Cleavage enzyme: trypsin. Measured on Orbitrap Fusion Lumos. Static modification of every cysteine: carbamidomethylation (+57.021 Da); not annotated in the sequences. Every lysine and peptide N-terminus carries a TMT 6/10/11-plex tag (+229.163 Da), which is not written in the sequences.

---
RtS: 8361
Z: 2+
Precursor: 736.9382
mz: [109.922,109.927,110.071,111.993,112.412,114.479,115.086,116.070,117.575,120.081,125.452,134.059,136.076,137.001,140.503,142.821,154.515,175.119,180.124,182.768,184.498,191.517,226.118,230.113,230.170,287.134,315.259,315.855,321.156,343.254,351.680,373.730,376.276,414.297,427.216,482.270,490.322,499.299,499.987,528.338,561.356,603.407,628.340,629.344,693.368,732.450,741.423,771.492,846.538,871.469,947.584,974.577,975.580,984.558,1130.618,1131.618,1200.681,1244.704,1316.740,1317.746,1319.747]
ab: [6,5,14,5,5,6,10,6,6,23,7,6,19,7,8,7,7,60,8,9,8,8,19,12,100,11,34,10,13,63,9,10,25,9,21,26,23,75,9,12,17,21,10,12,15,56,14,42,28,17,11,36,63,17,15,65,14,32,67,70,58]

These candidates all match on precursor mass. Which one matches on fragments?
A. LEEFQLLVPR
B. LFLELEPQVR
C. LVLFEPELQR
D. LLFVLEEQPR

B = LFLELEPQVR.

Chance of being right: 99%
Labelled peaks: 120.081 imm(F), 175.119 y1, 230.170 whole tag, 315.259 a1, 343.254 b1, 482.270 y4-NH3, 490.322 b2, 499.299 y4, 603.407 b3, 628.340 y5, 732.450 b4, 741.423 y6, 974.577 b6, 1130.618 y9